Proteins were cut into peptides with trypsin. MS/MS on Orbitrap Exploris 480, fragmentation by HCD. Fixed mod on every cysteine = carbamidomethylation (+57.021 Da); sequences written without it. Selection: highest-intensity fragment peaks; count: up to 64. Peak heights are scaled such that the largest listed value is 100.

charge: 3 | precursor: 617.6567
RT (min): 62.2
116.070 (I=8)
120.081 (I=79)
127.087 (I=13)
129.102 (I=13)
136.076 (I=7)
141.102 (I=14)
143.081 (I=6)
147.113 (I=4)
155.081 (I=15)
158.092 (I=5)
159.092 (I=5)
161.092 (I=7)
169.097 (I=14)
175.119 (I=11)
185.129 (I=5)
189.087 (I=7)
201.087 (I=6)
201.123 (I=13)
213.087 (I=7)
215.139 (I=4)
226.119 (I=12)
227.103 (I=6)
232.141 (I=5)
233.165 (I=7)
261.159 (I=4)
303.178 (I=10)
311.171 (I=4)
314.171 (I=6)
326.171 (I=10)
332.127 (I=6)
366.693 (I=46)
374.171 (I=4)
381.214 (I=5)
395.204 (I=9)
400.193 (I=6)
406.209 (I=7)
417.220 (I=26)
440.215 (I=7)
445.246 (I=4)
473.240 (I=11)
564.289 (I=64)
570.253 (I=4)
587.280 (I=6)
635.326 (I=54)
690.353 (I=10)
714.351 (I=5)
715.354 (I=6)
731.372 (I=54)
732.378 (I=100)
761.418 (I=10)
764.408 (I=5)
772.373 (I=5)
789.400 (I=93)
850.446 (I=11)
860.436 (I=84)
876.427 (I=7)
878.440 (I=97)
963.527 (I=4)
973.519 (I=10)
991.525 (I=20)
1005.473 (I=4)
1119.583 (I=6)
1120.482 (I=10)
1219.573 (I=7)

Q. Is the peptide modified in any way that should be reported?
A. No, none.

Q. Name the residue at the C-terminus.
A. Arginine (R)

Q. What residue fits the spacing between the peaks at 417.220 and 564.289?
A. Subtraction gives 147.069, which matches the residue mass of phenylalanine (F) (147.068).

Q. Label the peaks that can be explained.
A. 175.12 y1 | 232.14 y2 | 303.18 y3 | 417.22 y4 | 564.29 y5 | 635.33 y6 | 732.38 y7 | 366.69 y7++ | 789.40 y8 | 395.20 y8++ | 860.44 y9 | 973.52 y10 | 406.21 b3 | 731.37 b6 | 878.44 b7 | 991.53 b8 | 1119.58 b10 | 158.09 y1-NH3 | 400.19 y4-NH3 | 715.35 y7-NH3 | 772.37 y8-NH3 | 714.35 b6-NH3 | 850.45 a7 | 963.53 a8 | 127.09 internal GP-CO | 141.10 internal PA-CO | 155.08 internal GP | 169.10 internal PA | 185.13 internal IA | 213.09 internal PD | 226.12 internal AGP | 233.17 internal LF-CO | 261.16 internal LF | 326.17 internal PDL | 440.22 internal NPDL | 473.24 internal PDLF | 120.08 imm(F) | 136.08 imm(Y)

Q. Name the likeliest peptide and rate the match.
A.
1) KYNPDLFIAGPAFNAGR: 0.99

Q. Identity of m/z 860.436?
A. Ion y9 is the peak at m/z 860.436: the last 9 residues (AGPAFNAGR), charge 1+.

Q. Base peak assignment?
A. m/z: 732.378 | Ion: y7 | Description: the last 7 residues (PAFNAGR), charge 1+

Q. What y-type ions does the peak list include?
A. y1, y2, y3, y4, y5, y6, y7, y8, y9 and y10.

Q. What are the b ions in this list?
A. b3, b6, b7, b8 and b10.